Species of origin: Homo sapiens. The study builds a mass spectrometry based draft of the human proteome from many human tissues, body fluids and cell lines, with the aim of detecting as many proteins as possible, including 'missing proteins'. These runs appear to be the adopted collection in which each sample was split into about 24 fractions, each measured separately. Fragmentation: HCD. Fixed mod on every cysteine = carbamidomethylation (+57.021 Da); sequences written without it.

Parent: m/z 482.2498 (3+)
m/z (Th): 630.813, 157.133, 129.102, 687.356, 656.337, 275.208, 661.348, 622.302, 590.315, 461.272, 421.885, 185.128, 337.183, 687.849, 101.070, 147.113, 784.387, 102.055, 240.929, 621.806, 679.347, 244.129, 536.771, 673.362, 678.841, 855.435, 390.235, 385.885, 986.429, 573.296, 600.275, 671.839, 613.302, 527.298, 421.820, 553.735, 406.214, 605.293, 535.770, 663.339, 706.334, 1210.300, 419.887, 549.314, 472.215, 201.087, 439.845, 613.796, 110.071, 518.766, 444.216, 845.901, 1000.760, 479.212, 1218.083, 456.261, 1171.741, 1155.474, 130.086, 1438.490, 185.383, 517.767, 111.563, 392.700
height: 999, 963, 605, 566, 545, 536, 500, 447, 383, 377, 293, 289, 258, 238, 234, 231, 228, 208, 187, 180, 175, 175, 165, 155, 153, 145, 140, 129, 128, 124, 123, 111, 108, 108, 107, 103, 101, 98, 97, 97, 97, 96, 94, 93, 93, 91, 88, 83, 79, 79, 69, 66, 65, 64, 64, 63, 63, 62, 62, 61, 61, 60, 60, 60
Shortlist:
- AIDRAEQAEADKK (prob. 0.50)
- ALDRAEQAEADKK (prob. 0.50)
These differ only by I and L, which have the same mass.
Precursor neutral mass: 1443.728 Da
Fragment assignments, assuming the first: Q immonium = 101.070, E immonium = 102.055, y_1-18 = 129.102, y_1-17 = 130.086, y_1 = 147.113, a_2 = 157.133, b_2 = 185.128, int. AE = 201.087, int. DK = 244.129, y_2 = 275.208, y_3 = 390.235, b_7(2+) = 392.700, b_4 = 456.261, y_4 = 461.272, int. DRAE = 472.215, b_5 = 527.298, y_10(2+) = 573.296, y_5 = 590.315, y_11-18(2+) = 621.806, y_11-17(2+) = 622.302, y_11(2+) = 630.813, b_6 = 656.337, y_6 = 661.348, y_12-17(2+) = 678.841, y_12-17(2+) isotope = 679.347, y_12(2+) = 687.356, b_7 = 784.387, b_8 = 855.435